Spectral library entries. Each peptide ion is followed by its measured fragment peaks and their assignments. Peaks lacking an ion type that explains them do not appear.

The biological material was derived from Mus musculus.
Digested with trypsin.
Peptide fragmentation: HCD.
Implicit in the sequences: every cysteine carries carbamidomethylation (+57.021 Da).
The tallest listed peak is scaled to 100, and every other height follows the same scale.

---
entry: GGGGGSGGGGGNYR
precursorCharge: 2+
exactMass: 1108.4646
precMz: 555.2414
peaks:
- {mz: 115.051, rel_int: 24, label: "b2"}
- {mz: 172.072, rel_int: 23, label: "b3"}
- {mz: 175.119, rel_int: 12, label: "y1"}
- {mz: 184.072, rel_int: 26, label: "int(GGS-H2O)"}
- {mz: 201.099, rel_int: 16, label: "a4"}
- {mz: 202.082, rel_int: 34, label: "int(GGS)"}
- {mz: 229.093, rel_int: 25, label: "b4"}
- {mz: 259.104, rel_int: 22, label: "int(GGGS)"}
- {mz: 286.115, rel_int: 17, label: "b5"}
- {mz: 355.136, rel_int: 22, label: "b6-H2O"}
- {mz: 412.157, rel_int: 16, label: "b7-H2O"}
- {mz: 546.235, rel_int: 16, label: "parent-H2O²⁺"}
- {mz: 566.269, rel_int: 25, label: "y5"}
- {mz: 623.290, rel_int: 43, label: "y6"}
- {mz: 680.312, rel_int: 72, label: "y7"}
- {mz: 737.333, rel_int: 100, label: "y8"}
Confidence in the match: 0.99

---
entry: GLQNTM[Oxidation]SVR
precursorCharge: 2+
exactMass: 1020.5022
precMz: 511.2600
peaks:
- {mz: 101.072, rel_int: 39, label: "Imm-Q"}
- {mz: 143.118, rel_int: 100, label: "a2"}
- {mz: 171.113, rel_int: 24, label: "b2"}
- {mz: 175.119, rel_int: 25, label: "y1"}
- {mz: 243.109, rel_int: 3, label: "int(QN)"}
- {mz: 274.188, rel_int: 3, label: "y2"}
- {mz: 299.171, rel_int: 8, label: "b3"}
- {mz: 361.219, rel_int: 14, label: "y3"}
- {mz: 417.200, rel_int: 31, label: "y7-H2O²⁺"}
- {mz: 444.257, rel_int: 3, label: "y4-CH4SO"}
- {mz: 508.255, rel_int: 9, label: "y4"}
- {mz: 545.305, rel_int: 12, label: "y5-CH4SO"}
- {mz: 609.303, rel_int: 15, label: "y5"}
- {mz: 659.347, rel_int: 39, label: "y6-CH4SO"}
- {mz: 706.320, rel_int: 3, label: "y6-NH3"}
- {mz: 723.345, rel_int: 38, label: "y6"}
- {mz: 787.407, rel_int: 25, label: "y7-CH4SO"}
- {mz: 833.394, rel_int: 3, label: "y7-H2O"}
- {mz: 834.377, rel_int: 13, label: "y7-NH3"}
- {mz: 851.404, rel_int: 23, label: "y7"}
Confidence in the match: 0.99